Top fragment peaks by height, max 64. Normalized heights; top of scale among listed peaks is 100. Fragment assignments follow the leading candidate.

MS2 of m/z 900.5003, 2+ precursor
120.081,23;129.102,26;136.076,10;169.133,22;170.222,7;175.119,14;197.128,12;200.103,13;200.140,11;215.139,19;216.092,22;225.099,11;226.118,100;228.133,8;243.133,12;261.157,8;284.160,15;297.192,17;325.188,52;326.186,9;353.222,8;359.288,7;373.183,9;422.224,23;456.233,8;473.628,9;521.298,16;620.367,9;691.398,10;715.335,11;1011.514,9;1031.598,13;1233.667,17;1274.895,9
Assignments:
  422.224 y4
  521.298 y5
  620.367 y6
  691.398 y7
  1031.598 y11
  1233.667 y13
  243.133 b2
  129.102 y1-18
  215.139 a2
  228.133 internal-GLG
  325.188 internal-PQV
ID: ELPQVMAGLGIAVVSTSK
Reliability: fairly confident
Monoisotopic mass: 1798.9863 Da
Mass error: -0.1 ppm
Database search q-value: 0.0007
Taxon: Proteus mirabilis
Neutral mass: 1798.986 Da
Stretches of unproven order: E1-L2, P3-V5, M6-A7, G8-I11, S15-K18

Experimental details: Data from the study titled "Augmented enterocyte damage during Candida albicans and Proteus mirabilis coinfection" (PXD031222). The study covers Candida albicans and Proteus mirabilis HI4320. Sample details: strain: HI4320; medium: KBM cell culture medium; treatment: none (unconditioned medium); time: 5 h. Peptides were generated by digestion with trypsin. Acquisition was done on Q Exactive HF.